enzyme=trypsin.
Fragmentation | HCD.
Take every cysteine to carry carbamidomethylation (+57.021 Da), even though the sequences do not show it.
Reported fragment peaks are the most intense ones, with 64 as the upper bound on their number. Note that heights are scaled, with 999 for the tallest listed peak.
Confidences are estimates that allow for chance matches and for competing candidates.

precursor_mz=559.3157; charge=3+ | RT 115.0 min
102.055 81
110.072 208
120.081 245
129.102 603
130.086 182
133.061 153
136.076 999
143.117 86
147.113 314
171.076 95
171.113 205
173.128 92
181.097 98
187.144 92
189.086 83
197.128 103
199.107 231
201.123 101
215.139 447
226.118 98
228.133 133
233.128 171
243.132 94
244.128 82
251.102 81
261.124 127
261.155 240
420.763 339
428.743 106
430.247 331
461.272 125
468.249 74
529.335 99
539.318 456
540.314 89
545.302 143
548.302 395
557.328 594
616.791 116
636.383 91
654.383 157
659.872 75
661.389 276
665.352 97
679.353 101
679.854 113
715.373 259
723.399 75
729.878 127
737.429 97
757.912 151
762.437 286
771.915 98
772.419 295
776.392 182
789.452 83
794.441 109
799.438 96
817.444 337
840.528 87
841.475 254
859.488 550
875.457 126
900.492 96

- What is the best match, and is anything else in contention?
  KVDLTPYPTISSINK
ID confidence: high

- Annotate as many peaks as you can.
  147.11 is y1, 261.16 is y2, 461.27 is y4, 548.30 is y5, 661.39 is y6, 762.44 is y7, 859.49 is y8, 430.25 is y8++, 557.33 is b5, 654.38 is b6, 817.44 is b7, 129.10 is y1-H2O, 130.09 is y1-NH3, 244.13 is y2-NH3, 841.48 is y8-H2O, 539.32 is b5-H2O, 799.44 is b7-H2O, 529.34 is a5, 789.45 is a7, 171.11 is internal TP-CO, 173.13 is internal IS-CO, 181.10 is internal TP-H2O, 187.14 is internal LT-CO, 197.13 is internal LT-H2O, 199.11 is internal TP, 201.12 is internal IS, 215.14 is internal LT, 228.13 is internal IN, 233.13 is internal PY-CO, 261.12 is internal PY, 136.08 is Imm-Y

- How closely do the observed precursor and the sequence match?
  The deviation from the calculated m/z of 559.3137 is +3.6 ppm.

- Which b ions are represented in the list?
  b5, b6 and b7.

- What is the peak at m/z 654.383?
  That peak, m/z 654.383, is b6: the first 6 residues (KVDLTP), charge 1+.

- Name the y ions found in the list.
  y1, y2, y4, y5, y6, y7 and y8.